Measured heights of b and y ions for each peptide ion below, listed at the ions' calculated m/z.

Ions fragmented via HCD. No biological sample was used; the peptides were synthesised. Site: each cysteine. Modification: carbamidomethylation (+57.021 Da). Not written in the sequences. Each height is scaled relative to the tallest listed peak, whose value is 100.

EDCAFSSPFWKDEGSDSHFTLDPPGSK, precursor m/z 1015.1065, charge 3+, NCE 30
(485.272 100) y5
(1280.024 17) b22²⁺
(388.219 9) y4
(405.107 6) b3
(1124.021 6) y20²⁺
(476.145 6) b4
(961.499 5) y9
(1041.910 4) b18²⁺
(814.430 4) y8
(623.213 3) b5
(1211.053 3) y22²⁺
(291.166 3) y3
(600.299 2) y6
(1284.588 2) y23²⁺
(147.113 1) y1
(234.145 1) y2
(710.245 1) b6
(908.921 1) y17²⁺
(722.839 1) y14²⁺
(593.299 1) y11²⁺
(1115.445 1) b19²⁺
(713.383 1) y7

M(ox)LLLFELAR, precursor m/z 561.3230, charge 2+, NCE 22
(748.435 100) y6
(374.211 86) b3
(861.519 80) y7
(261.127 78) b2
(635.351 76) y5
(488.283 25) y4
(487.295 25) b4
(246.156 8) y2
(359.240 8) y3
(634.363 6) b5
(175.119 5) y1
(974.603 5) y8
(763.406 3) b6
(876.490 3) b7
(431.263 2) y7²⁺
(947.527 2) b8
(374.721 1) y6²⁺
(318.179 1) y5²⁺

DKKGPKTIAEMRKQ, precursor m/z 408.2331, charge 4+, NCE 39
(762.393 100) y6
(562.313 61) y4
(691.356 41) y5
(381.700 39) y6²⁺
(147.076 28) y1
(281.660 25) y4²⁺
(275.171 20) y2
(431.272 18) y3
(875.477 14) y7
(327.700 12) b6²⁺
(429.246 12) b4
(438.242 12) y7²⁺
(976.524 10) y8
(244.129 10) b2
(378.224 10) b7²⁺
(629.850 9) y11²⁺
(488.766 8) y8²⁺
(654.393 8) b6
(346.181 8) y5²⁺
(372.224 8) b3
(470.285 6) b9²⁺
(434.766 6) b8²⁺
(552.813 5) y9²⁺
(462.934 4) y12³⁺
(495.285 3) b13³⁺
(420.236 3) y11³⁺
(755.441 3) b7
(526.298 3) b5
(216.140 2) y3²⁺

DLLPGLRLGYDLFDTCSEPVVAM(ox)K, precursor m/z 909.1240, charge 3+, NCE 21
(229.118 100) b2
(1192.585 97) y21²⁺
(660.375 92) y6
(365.185 82) y3
(342.202 62) b3
(876.450 51) y8
(464.254 37) y4
(789.417 33) y7
(845.446 30) b15²⁺
(1036.480 28) y9
(1252.555 25) y11
(294.148 20) y2
(569.268 19) y10²⁺
(518.744 17) y9²⁺
(1033.499 17) b18²⁺
(1137.528 17) y10
(1181.093 13) b21²⁺
(925.461 13) b16²⁺
(663.874 12) b12²⁺
(737.409 12) b13²⁺
(1326.742 12) b12
(700.315 11) y12²⁺
(878.546 11) b8
(147.113 11) y1
(794.922 10) b14²⁺
(1473.810 10) b13
(1131.559 9) b20²⁺
(765.462 9) b7
(968.977 8) b17²⁺
(330.691 8) y6²⁺
(607.332 8) b11²⁺
(1213.658 8) b11
(1399.623 8) y12
(626.781 7) y11²⁺
(1098.631 6) b10
(1216.612 5) b22²⁺
(1689.885 5) b15
(1290.130 5) b23²⁺
(1588.837 4) b14
(609.361 4) b6
(1144.058 4) y20²⁺
(756.857 4) y13²⁺
(935.567 4) b9
(1249.127 4) y22²⁺
(1059.006 3) y18²⁺
(563.322 3) y5